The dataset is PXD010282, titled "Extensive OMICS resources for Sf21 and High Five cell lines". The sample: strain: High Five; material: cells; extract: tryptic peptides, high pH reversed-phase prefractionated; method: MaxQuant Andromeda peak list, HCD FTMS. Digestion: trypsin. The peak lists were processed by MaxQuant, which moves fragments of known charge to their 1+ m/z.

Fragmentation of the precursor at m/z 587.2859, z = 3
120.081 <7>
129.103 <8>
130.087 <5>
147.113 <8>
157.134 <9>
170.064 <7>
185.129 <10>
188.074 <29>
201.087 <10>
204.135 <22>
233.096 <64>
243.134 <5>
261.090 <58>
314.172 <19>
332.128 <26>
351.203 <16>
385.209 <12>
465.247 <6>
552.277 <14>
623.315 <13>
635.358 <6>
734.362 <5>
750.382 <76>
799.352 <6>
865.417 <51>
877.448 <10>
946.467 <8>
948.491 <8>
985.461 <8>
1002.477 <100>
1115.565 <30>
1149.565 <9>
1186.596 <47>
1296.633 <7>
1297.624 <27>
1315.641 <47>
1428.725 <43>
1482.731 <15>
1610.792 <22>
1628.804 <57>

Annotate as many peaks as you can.
147.113 is y1 +K, 204.135 is y2 +G, 351.203 is y3 +F, 465.247 is y4 +N, 552.277 is y5 +S, 623.315 is y6 +A, 865.417 is y8 +NQ, 1002.477 is y9 +H, 1115.565 is y10 +L, 1186.596 is y11 +A, 1315.641 is y12 +E, 1428.725 is y13 +L, 750.382 is y14^2 +A, 1628.804 is y15 +E, 261.090 is b2 +ME, 332.128 is b3 +A, 129.103 is y1-18, 130.087 is y1-17, 1297.624 is y12-18, 1482.731 is y14-17, 1610.792 is y15-18, 233.096 is a2, 157.134 is internal AL-28, 185.129 is internal AL, 201.087 is internal EA, 243.134 is internal LE, 314.172 is internal EAL, 385.209 is internal ALEA, 120.081 is F immonium

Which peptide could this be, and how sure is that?
1) MEALEALHNQASNFGK | 99%

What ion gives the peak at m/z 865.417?
m/z: 865.417 | Ion: y8 | Description: the last 8 residues (NQASNFGK), charge 1+